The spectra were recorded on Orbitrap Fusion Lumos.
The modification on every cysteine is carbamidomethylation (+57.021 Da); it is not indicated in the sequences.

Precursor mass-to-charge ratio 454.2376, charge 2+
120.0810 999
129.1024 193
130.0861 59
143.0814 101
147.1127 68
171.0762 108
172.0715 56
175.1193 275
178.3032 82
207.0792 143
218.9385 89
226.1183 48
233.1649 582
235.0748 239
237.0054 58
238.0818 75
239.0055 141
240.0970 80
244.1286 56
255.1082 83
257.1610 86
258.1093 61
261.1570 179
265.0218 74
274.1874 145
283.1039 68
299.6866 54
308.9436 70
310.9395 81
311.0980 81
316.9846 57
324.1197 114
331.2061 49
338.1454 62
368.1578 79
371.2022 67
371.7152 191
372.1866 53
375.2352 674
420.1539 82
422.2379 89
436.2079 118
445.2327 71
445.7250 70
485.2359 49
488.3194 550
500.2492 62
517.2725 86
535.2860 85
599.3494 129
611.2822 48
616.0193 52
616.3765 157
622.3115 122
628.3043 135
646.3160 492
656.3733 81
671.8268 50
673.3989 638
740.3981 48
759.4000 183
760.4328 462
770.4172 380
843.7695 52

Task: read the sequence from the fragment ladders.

The precursor sits at m/z 454.2376 with charge 2+, so the neutral mass is 906.461 Da.

y series | from C-terminus | start H2O + H+ (19.018):
y1 175.1193: +156.1015 = R
y2 274.1874: +99.0681 = V
y3 375.2352: +101.0478 = T
y4 488.3194: +113.0842 = L/I
y5 616.3765: +128.0571 = Q
y6 673.3989: +57.0224 = G
y7 760.4328: +87.0339 = S
Step from the final y ion to the whole peptide (MH+): 147.04 = M(+15.99)

The b series is read from the N-terminus and starts from a proton (1.007):
b2 235.0748: +234.0675 = possibly M(+15.99) + S (order not shown)
b4 420.1539: +185.0791 = possibly A + N, or G + Q (order not shown)

Matched to M[+15.9949]SGQITVR, 906.459 Da calc. These steps cannot tell L from I.

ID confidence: 99%
Fragment annotation: 375.2352 = y3, 673.3989 = y6, 488.3194 = y4, 760.4328 = y7, 175.1193 = y1, 235.0748 = b2, 371.7152 = y7-18^2, 616.3765 = y5, 274.1874 = y2, 207.0792 = a2, 599.3494 = y5-17, 171.0762 = b2-64, 422.2379 = p-64^2, 257.1610 = y2-17, 420.1539 = b4, 656.3733 = y6-17, 445.2327 = p-18^2, 445.7250 = p-17^2, 299.6866 = y5-18^2